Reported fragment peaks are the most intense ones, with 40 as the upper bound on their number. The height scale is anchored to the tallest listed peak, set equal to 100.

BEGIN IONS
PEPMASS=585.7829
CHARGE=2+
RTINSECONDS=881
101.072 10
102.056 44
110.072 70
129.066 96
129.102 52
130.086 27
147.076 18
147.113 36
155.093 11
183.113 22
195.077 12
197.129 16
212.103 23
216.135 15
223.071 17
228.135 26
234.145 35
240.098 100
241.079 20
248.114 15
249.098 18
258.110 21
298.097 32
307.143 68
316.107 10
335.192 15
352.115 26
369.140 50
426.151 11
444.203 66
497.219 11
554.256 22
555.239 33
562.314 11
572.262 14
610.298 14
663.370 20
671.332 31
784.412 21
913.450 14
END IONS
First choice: EQELVQHC[+57.0215]K
Chance of being right: 99%
Molecular formula: C48H79N15O17S
Precursor error: +1.1 ppm
Intensity explained: 63%
Backbone bonds with an ion: 7 of 8
Neutral mass: 1169.551 Da
Labelled peaks: 101.072 -> imm. Q, 102.056 -> a1, 110.072 -> imm. H, 129.102 -> y1-H2O, 130.086 -> y1-NH3, 147.113 -> y1, 228.135 -> VQ internal, 240.098 -> b2-H2O, 241.079 -> b2-NH3, 258.110 -> b2, 298.097 -> HC[+57.0215] internal, 307.143 -> y2, 369.140 -> b3-H2O, 444.203 -> y3, 555.239 -> y4-NH3, 572.262 -> y4, 671.332 -> y5, 784.412 -> y6, 913.450 -> y7

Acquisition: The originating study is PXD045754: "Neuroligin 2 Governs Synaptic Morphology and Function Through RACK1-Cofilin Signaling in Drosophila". The material is from Drosophila melanogaster. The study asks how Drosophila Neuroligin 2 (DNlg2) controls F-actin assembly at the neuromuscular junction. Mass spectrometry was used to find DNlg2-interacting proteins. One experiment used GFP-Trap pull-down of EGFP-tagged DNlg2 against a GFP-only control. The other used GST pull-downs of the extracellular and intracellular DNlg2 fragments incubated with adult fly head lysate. Experimental condition: extract: affinity pull-down. Proteolytic enzyme: trypsin. The instrument was Q Exactive, and the fragmentation method was HCD.